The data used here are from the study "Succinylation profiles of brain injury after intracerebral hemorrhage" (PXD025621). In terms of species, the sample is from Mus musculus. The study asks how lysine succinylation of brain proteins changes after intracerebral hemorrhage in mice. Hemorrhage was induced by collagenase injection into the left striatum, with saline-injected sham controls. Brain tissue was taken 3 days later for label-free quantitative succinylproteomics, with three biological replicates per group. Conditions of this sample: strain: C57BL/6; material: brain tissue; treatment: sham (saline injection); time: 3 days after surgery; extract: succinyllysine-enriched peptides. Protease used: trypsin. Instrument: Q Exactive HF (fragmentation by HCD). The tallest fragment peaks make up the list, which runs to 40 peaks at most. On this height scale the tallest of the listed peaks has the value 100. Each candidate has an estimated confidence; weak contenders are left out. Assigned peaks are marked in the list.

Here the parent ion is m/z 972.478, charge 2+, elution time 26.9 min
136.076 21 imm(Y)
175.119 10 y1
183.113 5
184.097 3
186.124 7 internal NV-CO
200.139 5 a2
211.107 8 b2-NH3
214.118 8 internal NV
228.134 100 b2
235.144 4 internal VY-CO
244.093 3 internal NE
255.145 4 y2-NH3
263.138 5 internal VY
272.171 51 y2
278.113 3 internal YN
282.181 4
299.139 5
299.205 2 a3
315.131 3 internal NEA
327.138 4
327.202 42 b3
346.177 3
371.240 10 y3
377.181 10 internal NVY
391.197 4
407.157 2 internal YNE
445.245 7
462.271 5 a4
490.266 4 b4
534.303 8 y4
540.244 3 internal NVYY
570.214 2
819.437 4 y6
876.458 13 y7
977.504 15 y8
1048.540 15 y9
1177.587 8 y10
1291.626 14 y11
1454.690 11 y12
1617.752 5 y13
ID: INVYYNEATGGK(succ)YVPR
Confidence in the match: 99%
PTMs: succinylation on K12
Explained intensity: 91%
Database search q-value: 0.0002
Protein: Tubulin beta-4B chain (Tubb4b, P68372)
Location: 47-62
Neutral mass: 1942.941 Da
Order not fixed by the main ion series: I1-N2, G11-K12